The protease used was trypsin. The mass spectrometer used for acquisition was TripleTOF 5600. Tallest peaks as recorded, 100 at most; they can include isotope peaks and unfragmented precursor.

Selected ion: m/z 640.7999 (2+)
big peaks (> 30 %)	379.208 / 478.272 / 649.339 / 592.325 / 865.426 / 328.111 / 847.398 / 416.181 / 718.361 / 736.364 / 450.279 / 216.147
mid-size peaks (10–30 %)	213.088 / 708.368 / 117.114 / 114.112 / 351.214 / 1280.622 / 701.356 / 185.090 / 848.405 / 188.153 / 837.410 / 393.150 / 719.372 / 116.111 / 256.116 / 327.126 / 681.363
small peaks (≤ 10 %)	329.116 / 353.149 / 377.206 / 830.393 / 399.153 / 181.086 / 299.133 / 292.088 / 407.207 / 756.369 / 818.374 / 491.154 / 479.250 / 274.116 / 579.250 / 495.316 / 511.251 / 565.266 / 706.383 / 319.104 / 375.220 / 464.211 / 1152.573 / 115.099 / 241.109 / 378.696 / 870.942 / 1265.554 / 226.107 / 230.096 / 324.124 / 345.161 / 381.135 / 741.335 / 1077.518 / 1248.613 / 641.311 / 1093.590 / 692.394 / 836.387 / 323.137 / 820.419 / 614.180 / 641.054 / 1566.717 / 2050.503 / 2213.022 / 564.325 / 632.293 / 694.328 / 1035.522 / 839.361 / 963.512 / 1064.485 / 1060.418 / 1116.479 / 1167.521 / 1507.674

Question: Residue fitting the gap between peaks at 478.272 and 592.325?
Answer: Gap 114.053: asparagine (N), residue mass 114.043.

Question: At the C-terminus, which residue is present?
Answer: Residue: alanine (A).

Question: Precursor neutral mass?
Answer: 1279.585 Da, obtained as 2 × (m/z − 1.00728).

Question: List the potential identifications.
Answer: (itraq4)-AYVNGSEPDNA (confidence 0.99)

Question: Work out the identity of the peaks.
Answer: 114.11 -> tag reporter | 116.11 -> tag reporter | 117.11 -> tag reporter | 188.15 -> a(1)+ | 213.09 -> internal PD | 216.15 -> b(1)+ | 351.21 -> a(2)+ | 379.21 -> b(2)+ | 399.15 -> y(4)-NH3+ | 416.18 -> y(4)+ | 450.28 -> a(3)+ | 478.27 -> b(3)+ | 564.33 -> a(4)+ | 592.33 -> b(4)+ | 632.29 -> precursor-NH3++ | 649.34 -> b(5)+ | 718.36 -> b(6)-H2O+ | 736.36 -> b(6)+ | 847.40 -> b(7)-H2O+ | 848.41 -> b(7)-H2O+ iso1 | 865.43 -> b(7)+ | 1077.52 -> b(9)+

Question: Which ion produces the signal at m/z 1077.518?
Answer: m/z 1077.518 is due to b(9)+, that is, the first 9 residues (AYVNGSEPD), charge 1+.

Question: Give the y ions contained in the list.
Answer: y4.

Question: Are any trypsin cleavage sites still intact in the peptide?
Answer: Missed sites: 0.

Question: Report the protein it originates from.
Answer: Integration host factor subunit alpha (ihfA, A0A2W1K1R2), residues 89 to 99.